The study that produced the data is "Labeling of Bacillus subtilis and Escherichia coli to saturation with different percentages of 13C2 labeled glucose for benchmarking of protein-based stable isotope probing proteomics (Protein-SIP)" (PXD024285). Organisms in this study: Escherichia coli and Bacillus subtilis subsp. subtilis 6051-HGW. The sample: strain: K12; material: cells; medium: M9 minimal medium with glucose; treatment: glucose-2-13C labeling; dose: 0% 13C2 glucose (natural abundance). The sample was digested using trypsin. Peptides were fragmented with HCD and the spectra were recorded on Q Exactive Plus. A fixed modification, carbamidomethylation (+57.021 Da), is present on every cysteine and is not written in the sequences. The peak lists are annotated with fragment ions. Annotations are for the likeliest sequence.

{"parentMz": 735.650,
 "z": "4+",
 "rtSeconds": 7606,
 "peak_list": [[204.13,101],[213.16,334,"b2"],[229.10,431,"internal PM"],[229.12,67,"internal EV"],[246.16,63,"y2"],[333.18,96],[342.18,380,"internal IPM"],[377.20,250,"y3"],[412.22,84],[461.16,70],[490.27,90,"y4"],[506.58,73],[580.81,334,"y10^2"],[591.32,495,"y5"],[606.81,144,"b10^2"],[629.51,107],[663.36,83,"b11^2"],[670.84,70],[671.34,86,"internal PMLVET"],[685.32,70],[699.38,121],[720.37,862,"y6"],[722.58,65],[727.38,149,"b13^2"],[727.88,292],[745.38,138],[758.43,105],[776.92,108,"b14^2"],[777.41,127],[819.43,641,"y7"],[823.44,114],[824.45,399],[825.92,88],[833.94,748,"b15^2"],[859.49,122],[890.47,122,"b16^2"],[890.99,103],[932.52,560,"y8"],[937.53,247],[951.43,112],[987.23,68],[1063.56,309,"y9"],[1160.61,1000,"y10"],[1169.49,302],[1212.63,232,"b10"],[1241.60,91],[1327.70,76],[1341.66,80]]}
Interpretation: IVVDKEHYEVIAGVNIPMLVETLMAR, 0.99
Modified residues: none
Formula: C132H219N33O38S2
Explained intensity: 69%
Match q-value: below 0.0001
Organism: Escherichia coli
Observed mass: 2938.571 Da